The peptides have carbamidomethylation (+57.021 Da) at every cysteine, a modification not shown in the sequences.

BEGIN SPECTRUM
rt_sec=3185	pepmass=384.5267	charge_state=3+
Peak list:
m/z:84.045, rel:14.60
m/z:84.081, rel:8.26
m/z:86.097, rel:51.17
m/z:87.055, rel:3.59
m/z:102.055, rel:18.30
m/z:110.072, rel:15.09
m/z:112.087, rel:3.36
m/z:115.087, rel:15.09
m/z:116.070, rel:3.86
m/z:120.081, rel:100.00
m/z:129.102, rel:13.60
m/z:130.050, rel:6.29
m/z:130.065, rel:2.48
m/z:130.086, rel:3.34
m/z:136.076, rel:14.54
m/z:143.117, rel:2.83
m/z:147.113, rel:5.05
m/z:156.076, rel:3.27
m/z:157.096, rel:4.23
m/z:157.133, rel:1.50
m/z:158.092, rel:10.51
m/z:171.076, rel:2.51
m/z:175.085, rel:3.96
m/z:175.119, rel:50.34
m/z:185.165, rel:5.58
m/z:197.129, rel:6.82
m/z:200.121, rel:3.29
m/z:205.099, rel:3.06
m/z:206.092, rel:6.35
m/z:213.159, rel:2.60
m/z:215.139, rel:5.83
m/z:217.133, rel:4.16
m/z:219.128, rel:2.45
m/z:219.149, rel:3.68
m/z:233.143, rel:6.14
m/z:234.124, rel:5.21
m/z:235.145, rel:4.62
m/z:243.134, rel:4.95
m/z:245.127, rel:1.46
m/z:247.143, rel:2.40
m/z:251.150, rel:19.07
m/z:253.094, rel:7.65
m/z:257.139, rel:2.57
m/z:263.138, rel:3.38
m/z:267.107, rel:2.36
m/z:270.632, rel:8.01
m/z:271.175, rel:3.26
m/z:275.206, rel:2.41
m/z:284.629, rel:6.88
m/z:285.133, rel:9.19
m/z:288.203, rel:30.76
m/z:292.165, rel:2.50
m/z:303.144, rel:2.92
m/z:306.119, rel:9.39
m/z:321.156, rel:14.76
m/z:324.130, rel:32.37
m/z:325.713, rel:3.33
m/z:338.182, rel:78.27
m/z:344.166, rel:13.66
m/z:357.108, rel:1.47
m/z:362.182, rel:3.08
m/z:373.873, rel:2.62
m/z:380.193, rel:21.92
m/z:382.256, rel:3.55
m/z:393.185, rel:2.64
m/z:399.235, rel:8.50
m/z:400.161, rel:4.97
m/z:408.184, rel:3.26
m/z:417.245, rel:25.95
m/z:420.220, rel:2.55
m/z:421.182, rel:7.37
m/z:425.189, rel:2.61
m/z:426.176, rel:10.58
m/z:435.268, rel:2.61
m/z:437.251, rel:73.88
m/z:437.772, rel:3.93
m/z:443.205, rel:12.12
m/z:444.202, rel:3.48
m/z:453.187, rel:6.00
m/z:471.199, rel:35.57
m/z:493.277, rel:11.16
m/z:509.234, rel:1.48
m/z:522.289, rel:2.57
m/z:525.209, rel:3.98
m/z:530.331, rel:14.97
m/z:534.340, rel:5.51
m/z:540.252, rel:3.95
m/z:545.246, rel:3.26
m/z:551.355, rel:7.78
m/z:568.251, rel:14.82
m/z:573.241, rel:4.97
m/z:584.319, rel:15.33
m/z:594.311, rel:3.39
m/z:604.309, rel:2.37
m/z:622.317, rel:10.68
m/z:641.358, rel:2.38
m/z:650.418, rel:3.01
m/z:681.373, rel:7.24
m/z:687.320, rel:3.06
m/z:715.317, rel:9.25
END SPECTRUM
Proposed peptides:
1. ADHFPFVYR - secure, 99%
Calculated mass: 1150.5560 Da
Explained intensity: 54%
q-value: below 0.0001
Source protein: NADH dehydrogenase [ubiquinone] 1 beta subcomplex subunit 7 (100114721, A0A7M6W5R8)
Position in protein: 73-81
Protein's organism: Nasonia vitripennis
Residues whose order the peaks leave open: A1-H3
Peak assignments: Imm-F = 120.081, y2 = 338.182, y3 = 437.251, y1 = 175.119, b4 = 471.199, b3 = 324.130, y4 = 584.319, Imm-H = 110.072, b5 = 568.251, y2-NH3 = 321.156, Imm-Y = 136.076, a4 = 443.205, y1-NH3 = 158.092, b3-H2O = 306.119, b6 = 715.317, internal HF = 285.133, internal DH = 253.094, y5 = 681.373, b5++ = 284.629, b4-H2O = 453.187, internal DHF = 400.161, internal VY-CO = 235.145, internal FP-CO = 217.133, a5 = 540.252, internal FV-CO = 219.149, internal VY = 263.138, Imm-R-NH3 = 112.087, a6 = 687.320, internal HF-CO = 257.139, y3-NH3 = 420.220, y3++ = 219.128, internal FV = 247.143, internal FP = 245.127
Likely also present: LHELELELR [z=3] - b2 = 251.150, y2 = 288.203, b3 = 380.193, y3 = 417.245, b4 = 493.277, y4 = 530.331, b5 = 622.317

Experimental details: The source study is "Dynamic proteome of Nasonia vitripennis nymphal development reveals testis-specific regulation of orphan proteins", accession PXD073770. This one is from Nasonia vitripennis. Proteins were subjected to digestion with trypsin. The mass spectrometer used for acquisition was Q Exactive HF.